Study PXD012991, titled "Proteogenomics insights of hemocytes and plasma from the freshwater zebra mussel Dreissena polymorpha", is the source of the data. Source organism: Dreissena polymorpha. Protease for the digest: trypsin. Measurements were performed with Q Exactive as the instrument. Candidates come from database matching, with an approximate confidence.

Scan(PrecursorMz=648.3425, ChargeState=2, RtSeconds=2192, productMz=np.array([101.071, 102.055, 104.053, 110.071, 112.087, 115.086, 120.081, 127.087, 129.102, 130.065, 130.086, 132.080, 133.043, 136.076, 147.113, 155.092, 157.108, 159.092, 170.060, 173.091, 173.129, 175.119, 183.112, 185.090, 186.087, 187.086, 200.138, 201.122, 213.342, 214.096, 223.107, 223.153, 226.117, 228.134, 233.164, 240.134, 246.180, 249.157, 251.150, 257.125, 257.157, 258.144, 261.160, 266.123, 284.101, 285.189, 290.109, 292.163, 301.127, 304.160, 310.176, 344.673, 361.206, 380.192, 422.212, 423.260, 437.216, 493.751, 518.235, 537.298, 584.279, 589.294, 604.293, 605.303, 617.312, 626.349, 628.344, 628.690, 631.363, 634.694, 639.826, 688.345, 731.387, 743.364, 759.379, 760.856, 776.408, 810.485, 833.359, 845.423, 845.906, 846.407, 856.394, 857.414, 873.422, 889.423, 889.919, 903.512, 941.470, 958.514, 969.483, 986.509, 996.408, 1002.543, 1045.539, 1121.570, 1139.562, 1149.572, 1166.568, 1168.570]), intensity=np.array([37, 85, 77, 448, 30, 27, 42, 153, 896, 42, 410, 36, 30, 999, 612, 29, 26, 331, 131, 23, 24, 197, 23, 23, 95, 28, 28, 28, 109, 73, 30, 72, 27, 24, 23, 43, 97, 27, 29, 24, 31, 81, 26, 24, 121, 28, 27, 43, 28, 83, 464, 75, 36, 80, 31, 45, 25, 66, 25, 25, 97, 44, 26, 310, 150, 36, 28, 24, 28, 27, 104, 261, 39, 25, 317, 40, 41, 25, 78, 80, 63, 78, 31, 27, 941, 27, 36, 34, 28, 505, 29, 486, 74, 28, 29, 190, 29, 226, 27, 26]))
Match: RMETVAANLYK
Est. probability: 0.99
Mods: none
Formula: C56H94N16O17S
Mass error: +0.1 ppm
Protein match: Uncharacterized protein (DPMN_043276, A0A9D4HXS9)
Species: Dreissena polymorpha
Measured neutral mass: 1294.670 Da
Stretches of unproven order: M2-T4
Ion assignments:
- 147.113: y1
- 310.176: y2
- 423.260: y3
- 537.298: y4
- 1139.562: y10
- 518.235: b4
- 617.312: b5
- 688.345: b6
- 344.673: b6^2
- 759.379: b7
- 380.192: b7^2
- 873.422: b8
- 437.216: b8^2
- 986.509: b9
- 493.751: b9^2
- 1149.572: b10
- 129.102: y1-18
- 130.086: y1-17
- 292.163: y2-18
- 1121.570: y10-18
- 856.394: b8-17
- 969.483: b9-17
- 731.387: a7
- 845.423: a8
- 958.514: a9
- 639.826: p-17^2
- 173.129: internal TV-28
- 183.112: internal TV-18
- 186.087: internal AN
- 200.138: internal NL-28
- 201.122: internal TV
- 228.134: internal NL
- 257.125: internal AAN
- 102.055: Imm-E
- 104.053: Imm-M
- 112.087: Imm-R-17
- 136.076: Imm-Y